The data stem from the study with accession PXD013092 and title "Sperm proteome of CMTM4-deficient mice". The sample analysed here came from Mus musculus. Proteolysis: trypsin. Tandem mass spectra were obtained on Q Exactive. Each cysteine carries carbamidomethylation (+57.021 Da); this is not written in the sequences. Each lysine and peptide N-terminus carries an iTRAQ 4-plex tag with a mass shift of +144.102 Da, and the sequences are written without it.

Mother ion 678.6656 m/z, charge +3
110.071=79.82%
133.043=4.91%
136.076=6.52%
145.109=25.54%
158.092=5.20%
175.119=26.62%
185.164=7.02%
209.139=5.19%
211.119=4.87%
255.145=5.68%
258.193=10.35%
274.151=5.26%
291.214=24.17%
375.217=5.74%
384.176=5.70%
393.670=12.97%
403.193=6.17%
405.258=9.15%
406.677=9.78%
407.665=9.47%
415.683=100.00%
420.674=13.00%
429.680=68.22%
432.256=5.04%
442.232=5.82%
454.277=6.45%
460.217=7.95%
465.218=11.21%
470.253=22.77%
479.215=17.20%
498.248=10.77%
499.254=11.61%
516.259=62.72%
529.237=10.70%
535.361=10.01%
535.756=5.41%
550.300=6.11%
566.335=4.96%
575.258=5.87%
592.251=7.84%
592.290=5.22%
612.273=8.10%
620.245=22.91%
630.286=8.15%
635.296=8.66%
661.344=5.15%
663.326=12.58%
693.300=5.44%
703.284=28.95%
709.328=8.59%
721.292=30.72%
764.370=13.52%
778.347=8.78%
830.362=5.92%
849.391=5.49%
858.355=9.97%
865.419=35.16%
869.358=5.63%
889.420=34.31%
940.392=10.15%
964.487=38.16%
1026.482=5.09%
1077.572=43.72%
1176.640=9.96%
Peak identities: {"y1 +R": 175.12, "y4 +GSL": 432.26, "y5 +C": 592.29, "y6 +A": 663.33, "y7 +T": 764.37, "y8 +T": 865.42, "y9 +V": 964.49, "y10 +I": 1077.57, "y11 +V": 1176.64, "b1 +E": 274.15, "b2 +E": 403.19, "b3 +G": 460.22, "b4 +C": 620.25, "b5 +T": 721.29, "b6 +H": 858.36, "b6²⁺": 429.68, "b7²⁺ +V": 479.22, "b8²⁺ +I": 535.76, "y1-NH3": 158.09, "y5-NH3": 575.26, "b5-H2O": 703.28, "b6-H2O²⁺": 420.67, "a4": 592.25, "a5": 693.30, "a6": 830.36, "imm(H)": 110.07, "imm(C(cam))": 133.04, "intact tag": 145.11}
Candidate: EEGCTHVIVTTACGSLR
Posterior probability: 0.99
Modified residues: only the fixed ones; Theoretical neutral mass: 2032.9792 Da; Error: -2.1 ppm; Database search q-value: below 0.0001; Protein: S-methyl-5'-thioadenosine phosphorylase (Mtap, Q9CQ65); Location: 83-99; Protein's organism: Mus musculus; Observed mass: 2032.975 Da